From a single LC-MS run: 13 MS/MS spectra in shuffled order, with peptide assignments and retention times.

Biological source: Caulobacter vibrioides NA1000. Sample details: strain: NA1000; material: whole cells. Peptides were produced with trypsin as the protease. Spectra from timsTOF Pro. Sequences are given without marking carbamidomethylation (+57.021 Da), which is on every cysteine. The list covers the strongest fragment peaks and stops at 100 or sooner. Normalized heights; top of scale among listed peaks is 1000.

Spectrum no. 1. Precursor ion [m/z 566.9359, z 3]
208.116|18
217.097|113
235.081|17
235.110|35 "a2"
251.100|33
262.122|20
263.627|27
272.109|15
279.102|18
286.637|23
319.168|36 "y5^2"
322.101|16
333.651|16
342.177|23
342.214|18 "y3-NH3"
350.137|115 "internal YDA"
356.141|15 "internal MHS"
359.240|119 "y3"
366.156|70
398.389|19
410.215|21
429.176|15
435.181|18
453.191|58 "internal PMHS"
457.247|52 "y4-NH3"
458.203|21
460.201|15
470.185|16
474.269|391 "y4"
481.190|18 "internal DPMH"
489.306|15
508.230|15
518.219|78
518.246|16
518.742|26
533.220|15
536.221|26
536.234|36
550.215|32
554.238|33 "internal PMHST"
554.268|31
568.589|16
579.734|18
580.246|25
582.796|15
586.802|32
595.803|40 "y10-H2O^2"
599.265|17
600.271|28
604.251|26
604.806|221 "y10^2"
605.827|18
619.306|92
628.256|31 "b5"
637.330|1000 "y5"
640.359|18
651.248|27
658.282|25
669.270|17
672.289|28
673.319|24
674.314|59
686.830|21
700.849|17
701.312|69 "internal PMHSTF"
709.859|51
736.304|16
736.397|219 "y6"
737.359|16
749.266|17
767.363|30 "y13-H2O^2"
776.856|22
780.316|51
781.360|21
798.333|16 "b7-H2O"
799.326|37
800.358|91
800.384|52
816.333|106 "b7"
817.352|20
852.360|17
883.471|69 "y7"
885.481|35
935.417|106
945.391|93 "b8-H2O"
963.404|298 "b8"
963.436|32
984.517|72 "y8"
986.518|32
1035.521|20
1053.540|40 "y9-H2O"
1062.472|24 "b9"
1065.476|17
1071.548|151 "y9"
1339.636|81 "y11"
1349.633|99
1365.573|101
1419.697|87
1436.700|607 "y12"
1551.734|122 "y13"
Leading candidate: FDPMHSTFVYDAIR (confidence 0.99)
Eluted at 39.3 min

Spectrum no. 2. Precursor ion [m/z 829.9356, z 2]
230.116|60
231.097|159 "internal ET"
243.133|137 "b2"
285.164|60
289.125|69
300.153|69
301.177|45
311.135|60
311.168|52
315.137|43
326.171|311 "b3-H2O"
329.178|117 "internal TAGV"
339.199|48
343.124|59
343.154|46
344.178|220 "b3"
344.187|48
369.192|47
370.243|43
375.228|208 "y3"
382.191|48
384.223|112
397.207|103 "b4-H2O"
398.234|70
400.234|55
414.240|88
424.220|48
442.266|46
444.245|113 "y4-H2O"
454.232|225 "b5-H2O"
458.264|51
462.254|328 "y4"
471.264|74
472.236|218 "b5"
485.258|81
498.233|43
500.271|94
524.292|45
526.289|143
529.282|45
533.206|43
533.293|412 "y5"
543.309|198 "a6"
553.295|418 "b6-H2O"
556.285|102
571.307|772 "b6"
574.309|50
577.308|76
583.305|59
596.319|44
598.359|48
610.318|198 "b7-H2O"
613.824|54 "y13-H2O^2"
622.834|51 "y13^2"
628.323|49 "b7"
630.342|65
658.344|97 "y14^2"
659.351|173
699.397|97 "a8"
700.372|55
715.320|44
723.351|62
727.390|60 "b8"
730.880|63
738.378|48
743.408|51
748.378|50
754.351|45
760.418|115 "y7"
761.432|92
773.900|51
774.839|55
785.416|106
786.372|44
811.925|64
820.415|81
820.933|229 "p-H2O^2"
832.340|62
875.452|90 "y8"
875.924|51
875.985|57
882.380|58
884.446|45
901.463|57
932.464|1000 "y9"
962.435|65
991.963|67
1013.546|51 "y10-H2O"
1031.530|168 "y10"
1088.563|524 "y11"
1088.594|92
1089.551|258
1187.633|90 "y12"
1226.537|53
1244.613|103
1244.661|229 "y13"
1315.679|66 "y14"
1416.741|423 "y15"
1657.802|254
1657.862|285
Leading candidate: LETAGVGVGDQVASVEK (confidence 0.99)
Eluted at 30.9 min

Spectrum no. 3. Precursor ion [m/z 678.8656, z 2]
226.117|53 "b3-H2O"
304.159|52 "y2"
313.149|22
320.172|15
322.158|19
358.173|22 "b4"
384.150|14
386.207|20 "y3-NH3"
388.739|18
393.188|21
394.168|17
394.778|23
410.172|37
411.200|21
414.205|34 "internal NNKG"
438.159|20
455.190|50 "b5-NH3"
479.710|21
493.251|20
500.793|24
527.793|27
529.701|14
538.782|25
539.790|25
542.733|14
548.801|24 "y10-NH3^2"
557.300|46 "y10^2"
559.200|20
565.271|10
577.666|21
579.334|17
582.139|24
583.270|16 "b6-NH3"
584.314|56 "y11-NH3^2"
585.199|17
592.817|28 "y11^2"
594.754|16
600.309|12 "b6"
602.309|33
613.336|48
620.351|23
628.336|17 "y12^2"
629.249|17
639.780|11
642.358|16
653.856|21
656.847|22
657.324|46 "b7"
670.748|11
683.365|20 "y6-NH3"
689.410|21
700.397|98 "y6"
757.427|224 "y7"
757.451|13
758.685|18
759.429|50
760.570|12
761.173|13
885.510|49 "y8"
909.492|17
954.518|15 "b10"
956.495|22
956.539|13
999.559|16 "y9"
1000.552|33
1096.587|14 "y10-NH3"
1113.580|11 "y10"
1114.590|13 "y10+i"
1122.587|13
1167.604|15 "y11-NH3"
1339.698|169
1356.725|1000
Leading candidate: TAANNKGPTVVER (confidence 0.99)
Eluted at 15.0 min

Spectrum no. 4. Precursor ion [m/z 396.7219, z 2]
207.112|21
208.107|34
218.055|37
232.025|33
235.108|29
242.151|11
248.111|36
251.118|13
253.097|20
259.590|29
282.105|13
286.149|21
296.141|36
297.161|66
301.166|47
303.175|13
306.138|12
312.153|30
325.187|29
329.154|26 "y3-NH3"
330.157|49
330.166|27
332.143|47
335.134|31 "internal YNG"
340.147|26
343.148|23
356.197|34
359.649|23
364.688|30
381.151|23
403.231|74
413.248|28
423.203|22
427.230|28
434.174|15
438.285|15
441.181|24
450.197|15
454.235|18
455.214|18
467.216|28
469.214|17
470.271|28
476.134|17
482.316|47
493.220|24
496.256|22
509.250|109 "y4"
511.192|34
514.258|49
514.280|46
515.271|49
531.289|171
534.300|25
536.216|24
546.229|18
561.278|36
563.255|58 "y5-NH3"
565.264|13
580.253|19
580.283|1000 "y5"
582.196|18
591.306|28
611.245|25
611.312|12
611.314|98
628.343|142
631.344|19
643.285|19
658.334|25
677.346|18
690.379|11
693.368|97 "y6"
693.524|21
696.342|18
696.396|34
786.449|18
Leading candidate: VIAYNGR (confidence 0.90)
Eluted at 17.3 min

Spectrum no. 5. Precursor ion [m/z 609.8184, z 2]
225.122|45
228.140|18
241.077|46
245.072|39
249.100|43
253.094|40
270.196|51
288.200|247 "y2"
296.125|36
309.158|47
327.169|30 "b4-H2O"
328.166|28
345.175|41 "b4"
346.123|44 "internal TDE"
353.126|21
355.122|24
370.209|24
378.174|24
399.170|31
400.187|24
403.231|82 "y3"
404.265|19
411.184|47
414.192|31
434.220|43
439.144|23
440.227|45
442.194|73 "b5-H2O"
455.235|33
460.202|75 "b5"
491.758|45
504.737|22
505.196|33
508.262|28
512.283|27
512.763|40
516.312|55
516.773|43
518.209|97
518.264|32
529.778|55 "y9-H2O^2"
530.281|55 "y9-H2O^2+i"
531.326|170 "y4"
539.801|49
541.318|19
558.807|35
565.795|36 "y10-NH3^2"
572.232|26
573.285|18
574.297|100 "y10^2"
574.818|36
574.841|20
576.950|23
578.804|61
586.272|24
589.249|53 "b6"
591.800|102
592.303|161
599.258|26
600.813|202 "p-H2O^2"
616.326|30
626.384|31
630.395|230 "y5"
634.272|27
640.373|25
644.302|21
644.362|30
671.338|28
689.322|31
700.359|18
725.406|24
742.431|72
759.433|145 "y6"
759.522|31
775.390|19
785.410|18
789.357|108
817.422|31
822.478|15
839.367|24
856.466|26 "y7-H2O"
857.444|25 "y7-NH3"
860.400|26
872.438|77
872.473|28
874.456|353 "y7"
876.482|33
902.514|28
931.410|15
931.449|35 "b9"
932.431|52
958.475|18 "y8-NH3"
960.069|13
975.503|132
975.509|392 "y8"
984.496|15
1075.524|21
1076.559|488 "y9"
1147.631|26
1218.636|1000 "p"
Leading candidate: AATTDEVKDLR (confidence 0.99)
Eluted at 19.8 min

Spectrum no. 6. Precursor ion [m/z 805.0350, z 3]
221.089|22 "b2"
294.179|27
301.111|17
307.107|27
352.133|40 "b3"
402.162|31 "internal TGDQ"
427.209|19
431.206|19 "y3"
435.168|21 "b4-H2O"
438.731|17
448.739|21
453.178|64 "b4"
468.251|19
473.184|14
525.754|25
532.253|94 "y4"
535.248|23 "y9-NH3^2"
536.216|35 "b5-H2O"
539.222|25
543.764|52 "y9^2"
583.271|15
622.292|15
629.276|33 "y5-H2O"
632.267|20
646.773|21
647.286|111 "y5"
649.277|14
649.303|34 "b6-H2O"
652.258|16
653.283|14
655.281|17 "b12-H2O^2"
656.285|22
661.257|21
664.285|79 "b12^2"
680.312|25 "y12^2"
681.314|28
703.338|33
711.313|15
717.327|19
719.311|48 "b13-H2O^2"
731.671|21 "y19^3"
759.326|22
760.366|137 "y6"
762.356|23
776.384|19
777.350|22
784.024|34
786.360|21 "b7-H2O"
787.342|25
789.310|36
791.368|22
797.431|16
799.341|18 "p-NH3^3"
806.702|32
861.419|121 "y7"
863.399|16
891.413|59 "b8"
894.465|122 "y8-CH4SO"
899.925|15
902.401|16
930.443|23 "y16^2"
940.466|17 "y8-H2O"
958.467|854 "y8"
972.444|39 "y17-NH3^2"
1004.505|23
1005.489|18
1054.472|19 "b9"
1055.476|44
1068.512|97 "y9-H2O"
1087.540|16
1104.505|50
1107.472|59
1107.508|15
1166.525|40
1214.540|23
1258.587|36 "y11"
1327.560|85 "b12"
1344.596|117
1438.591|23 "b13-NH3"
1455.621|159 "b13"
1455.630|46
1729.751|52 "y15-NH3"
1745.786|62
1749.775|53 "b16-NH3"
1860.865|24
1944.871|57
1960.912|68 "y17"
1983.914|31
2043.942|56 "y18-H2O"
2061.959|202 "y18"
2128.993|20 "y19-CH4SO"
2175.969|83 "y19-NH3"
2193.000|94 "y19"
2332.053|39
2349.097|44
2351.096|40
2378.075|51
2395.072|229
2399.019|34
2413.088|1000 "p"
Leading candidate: GYMTTIHSYTGDQPTLDTM(ox)HK (confidence 0.99)
Eluted at 29.7 min

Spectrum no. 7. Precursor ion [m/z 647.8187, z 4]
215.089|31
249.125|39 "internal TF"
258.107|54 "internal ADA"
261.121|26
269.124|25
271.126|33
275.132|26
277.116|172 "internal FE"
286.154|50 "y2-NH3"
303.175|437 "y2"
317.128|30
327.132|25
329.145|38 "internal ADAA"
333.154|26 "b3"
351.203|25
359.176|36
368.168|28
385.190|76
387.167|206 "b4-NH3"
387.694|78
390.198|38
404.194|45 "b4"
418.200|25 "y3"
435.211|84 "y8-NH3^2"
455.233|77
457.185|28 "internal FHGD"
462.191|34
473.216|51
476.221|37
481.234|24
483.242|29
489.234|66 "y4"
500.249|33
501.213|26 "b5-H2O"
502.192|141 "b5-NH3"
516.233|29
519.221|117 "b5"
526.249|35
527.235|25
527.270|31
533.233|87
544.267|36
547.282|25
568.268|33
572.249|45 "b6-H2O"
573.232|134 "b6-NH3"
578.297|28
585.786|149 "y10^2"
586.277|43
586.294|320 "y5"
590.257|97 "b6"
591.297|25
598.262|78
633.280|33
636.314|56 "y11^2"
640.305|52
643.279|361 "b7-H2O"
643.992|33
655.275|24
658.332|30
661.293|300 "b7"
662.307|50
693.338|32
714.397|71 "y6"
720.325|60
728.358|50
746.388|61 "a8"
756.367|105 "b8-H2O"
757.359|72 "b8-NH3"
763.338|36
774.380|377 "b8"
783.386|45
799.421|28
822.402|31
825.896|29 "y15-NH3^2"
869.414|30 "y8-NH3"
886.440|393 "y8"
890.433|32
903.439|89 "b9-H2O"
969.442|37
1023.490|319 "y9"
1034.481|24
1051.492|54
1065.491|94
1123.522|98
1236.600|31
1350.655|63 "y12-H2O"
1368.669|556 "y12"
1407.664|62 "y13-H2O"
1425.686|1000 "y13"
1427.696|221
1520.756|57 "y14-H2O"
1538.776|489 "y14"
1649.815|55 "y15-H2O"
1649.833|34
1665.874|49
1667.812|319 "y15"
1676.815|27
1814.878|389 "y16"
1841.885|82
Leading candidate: QGFADAALFEIGPTFHGDKPADQR (confidence 0.99)
Eluted at 40.0 min

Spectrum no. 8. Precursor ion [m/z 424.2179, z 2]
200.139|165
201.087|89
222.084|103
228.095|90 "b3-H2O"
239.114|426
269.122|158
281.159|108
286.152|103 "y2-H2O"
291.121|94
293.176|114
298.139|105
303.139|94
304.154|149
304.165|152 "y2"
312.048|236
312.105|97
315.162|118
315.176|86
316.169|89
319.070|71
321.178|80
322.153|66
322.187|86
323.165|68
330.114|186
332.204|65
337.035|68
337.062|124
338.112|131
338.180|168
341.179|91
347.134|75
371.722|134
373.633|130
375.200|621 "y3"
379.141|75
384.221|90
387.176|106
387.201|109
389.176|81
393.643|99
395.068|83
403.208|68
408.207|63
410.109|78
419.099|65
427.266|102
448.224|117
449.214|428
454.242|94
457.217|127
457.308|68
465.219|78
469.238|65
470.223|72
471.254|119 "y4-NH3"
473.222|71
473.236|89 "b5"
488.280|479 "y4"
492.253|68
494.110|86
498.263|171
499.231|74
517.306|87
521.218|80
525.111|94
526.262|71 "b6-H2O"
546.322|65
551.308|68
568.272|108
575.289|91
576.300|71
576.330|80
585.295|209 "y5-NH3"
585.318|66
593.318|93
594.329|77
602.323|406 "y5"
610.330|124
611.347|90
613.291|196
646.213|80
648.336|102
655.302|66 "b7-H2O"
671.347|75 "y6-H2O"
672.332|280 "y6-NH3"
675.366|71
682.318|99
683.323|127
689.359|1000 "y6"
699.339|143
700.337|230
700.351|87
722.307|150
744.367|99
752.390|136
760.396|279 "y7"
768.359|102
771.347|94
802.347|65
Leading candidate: SASNLAER (confidence 0.99)
Eluted at 13.4 min

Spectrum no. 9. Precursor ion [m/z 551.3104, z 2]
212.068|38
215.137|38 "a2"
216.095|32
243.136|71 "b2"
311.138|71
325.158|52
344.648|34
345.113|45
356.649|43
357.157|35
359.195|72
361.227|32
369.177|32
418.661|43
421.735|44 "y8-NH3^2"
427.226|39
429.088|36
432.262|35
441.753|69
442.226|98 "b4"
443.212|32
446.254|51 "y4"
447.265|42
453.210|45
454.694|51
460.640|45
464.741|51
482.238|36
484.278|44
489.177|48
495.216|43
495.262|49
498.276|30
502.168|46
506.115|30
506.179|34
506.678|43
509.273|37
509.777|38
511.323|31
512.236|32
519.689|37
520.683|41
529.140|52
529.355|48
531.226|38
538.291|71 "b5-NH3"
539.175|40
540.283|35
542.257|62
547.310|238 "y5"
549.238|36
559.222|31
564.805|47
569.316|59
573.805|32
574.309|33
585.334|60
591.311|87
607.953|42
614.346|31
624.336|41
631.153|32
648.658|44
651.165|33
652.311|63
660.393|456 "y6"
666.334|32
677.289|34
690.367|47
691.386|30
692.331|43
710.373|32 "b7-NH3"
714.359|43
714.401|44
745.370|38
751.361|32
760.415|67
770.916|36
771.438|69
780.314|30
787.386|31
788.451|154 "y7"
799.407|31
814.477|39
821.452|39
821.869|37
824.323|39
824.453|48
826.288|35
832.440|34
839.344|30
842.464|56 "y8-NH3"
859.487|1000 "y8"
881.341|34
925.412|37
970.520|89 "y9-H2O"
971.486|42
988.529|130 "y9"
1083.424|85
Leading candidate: IEAQLTAVEK (confidence 0.99)
Eluted at 27.0 min

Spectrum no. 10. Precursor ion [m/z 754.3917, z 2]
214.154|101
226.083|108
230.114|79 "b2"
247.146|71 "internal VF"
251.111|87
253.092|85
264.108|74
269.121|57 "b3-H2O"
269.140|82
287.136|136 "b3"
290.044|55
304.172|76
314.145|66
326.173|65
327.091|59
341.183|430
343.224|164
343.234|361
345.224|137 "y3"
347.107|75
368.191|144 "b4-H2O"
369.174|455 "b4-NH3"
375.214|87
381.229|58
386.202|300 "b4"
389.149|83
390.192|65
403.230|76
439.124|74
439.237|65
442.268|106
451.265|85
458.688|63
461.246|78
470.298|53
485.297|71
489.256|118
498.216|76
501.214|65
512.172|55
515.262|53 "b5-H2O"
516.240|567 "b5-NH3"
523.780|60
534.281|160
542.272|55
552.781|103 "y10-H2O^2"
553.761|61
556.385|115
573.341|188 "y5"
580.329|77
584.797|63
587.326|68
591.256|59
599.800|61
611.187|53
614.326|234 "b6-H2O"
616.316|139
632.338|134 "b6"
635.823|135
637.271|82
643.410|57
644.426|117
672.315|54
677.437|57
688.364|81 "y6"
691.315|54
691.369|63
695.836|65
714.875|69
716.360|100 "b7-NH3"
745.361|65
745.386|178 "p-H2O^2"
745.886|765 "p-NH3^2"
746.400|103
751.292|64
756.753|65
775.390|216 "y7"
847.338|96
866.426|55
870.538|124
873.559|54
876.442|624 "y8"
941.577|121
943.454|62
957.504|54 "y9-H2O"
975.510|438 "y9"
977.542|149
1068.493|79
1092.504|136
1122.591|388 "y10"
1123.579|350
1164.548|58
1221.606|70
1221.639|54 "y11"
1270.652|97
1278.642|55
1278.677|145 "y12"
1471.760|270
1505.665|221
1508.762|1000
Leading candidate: QTGVFVTSDIDIGR (confidence 0.99)
Eluted at 37.6 min

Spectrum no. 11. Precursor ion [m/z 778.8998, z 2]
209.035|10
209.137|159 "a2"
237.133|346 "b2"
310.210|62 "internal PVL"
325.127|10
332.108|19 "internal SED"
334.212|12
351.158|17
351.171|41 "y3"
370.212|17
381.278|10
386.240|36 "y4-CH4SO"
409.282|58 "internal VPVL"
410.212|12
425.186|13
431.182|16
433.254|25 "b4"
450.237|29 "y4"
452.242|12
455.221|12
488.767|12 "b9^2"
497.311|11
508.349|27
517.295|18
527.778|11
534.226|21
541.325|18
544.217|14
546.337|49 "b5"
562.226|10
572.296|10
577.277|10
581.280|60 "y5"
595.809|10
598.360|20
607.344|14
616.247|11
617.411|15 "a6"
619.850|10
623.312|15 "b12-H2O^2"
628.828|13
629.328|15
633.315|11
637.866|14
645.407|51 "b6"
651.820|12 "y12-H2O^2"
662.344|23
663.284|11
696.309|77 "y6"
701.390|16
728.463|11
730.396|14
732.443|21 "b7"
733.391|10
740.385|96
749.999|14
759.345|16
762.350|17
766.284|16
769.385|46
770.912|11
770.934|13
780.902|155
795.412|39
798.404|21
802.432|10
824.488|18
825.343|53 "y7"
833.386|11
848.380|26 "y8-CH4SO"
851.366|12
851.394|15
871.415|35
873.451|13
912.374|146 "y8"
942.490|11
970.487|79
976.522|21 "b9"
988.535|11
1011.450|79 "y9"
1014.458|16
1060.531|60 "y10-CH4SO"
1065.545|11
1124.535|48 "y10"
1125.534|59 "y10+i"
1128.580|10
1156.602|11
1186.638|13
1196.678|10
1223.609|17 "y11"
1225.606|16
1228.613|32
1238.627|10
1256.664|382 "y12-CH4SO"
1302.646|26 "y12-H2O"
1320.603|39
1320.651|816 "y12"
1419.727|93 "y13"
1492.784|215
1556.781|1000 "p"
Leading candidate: HVPVLVSEDMVGM(ox)K (confidence 0.99)
Eluted at 32.7 min

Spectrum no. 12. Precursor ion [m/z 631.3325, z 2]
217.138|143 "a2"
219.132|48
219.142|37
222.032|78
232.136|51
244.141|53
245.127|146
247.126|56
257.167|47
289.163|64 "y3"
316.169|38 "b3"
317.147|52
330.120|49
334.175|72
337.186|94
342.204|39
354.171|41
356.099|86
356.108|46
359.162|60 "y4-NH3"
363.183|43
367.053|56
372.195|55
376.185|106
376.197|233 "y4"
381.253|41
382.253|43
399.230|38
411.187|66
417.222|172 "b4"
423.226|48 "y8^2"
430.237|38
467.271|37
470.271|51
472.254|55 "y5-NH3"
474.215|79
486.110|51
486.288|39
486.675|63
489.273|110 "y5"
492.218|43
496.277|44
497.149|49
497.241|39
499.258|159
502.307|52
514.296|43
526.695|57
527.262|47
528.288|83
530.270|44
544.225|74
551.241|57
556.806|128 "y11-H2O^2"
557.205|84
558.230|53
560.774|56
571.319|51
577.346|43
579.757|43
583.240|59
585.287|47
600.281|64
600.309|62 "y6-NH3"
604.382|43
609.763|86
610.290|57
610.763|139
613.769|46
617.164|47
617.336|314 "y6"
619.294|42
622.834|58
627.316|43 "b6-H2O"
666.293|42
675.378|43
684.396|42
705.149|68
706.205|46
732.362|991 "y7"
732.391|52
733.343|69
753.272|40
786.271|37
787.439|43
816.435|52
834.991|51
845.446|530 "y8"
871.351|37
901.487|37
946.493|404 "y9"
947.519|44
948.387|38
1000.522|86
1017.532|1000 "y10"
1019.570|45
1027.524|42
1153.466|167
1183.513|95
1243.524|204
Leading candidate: MIATLDQISGGR (confidence 0.99)
Eluted at 34.3 min

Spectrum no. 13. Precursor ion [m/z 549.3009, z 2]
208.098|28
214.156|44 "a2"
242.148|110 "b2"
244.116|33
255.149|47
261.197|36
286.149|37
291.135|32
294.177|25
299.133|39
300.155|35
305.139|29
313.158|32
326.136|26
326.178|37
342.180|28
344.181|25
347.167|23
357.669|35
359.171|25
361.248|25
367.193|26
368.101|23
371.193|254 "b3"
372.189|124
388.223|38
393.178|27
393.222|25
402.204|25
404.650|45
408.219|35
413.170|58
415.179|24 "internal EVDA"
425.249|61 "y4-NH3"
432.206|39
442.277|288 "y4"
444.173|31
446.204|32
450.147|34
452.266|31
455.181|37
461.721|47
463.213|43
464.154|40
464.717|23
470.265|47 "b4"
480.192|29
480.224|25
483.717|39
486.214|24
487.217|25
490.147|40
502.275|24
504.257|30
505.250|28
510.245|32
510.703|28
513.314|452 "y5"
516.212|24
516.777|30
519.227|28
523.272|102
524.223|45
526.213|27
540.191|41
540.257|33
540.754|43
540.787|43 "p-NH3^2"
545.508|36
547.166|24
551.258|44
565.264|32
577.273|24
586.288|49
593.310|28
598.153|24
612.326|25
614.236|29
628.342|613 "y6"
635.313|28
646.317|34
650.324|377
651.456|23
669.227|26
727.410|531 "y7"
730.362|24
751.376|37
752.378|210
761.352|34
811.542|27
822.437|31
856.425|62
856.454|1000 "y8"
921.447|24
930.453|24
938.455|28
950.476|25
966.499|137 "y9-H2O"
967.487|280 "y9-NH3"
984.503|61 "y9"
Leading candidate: LQEVDAPAVR (confidence 0.99)
Eluted at 24.8 min